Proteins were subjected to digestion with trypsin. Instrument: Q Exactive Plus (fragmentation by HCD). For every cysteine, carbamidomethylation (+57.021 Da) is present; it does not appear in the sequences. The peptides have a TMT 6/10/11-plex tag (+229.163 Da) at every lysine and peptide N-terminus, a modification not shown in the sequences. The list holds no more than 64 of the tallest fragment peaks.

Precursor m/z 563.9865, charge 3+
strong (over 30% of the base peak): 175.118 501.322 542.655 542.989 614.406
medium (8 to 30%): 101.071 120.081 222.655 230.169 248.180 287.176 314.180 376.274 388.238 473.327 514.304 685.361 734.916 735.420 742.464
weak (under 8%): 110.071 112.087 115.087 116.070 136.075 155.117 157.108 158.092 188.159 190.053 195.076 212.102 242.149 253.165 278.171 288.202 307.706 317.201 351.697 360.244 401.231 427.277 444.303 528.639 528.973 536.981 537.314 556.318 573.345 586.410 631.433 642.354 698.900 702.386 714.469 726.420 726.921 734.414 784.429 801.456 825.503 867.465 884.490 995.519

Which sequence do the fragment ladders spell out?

Charge 3+ and m/z 563.9865 put the neutral mass of the precursor at 1688.938 Da.

From a start of water plus a proton (19.018), the y ions read from the C-terminal end:
y1 175.118: +156.100 = R
y3 444.303: +269.185 = a gap consistent with L/I + R
y4 573.345: +129.042 = E
y5 702.386: +129.041 = E
y6 801.456: +99.070 = V
From the end of the y ladder to the whole peptide (MH+): 888.49 = an open gap

From a start of one proton (1.007), the b ions read from the N-terminal end:
b1 317.201: +316.194 = S with the terminal +229.16
b2 388.238: +71.037 = A
b3 501.322: +113.084 = L/I
b4 614.406: +113.084 = L/I
b5 742.464: +128.058 = Q

Between the cleavages of b 742.464 and y 801.456, by the precursor mass: 147.03 = M(+15.99)

What the steps support is SALLQM[Oxidation]VEE{269.185}R; they leave the rest open. Mass does not tell L from I, so L stands for either.

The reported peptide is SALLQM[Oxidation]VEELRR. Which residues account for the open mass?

269.185: LR, 269.185 by calculation
The whole peptide comes to 1688.945 Da, against 1688.938 measured.

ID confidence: 99%
Fragment matches: 542.989 = parent-CH4SO^3 iso1, 542.655 = parent-CH4SO^3, 501.322 = b3, 175.118 = y1, 614.406 = b4, 388.238 = b2, 230.169 = intact tag, 742.464 = b5, 101.071 = imm. Q, 222.655 = y3^2, 685.361 = y5-NH3, 473.327 = a3, 287.176 = y4^2, 112.087 = imm. R-NH3, 317.201 = b1, 784.429 = y6-NH3, 702.386 = y5, 825.503 = b6-CH4SO, 360.244 = a2, 158.092 = y1-NH3, 556.318 = y4-NH3, 401.231 = y6^2, 714.469 = a5, 573.345 = y4, 427.277 = y3-NH3, 242.149 = int LQ, 157.108 = y1-H2O, 278.171 = y4-H2O^2, 444.303 = y3, 586.410 = a4, 801.456 = y6, 351.697 = y5^2, 884.490 = y7-CH4SO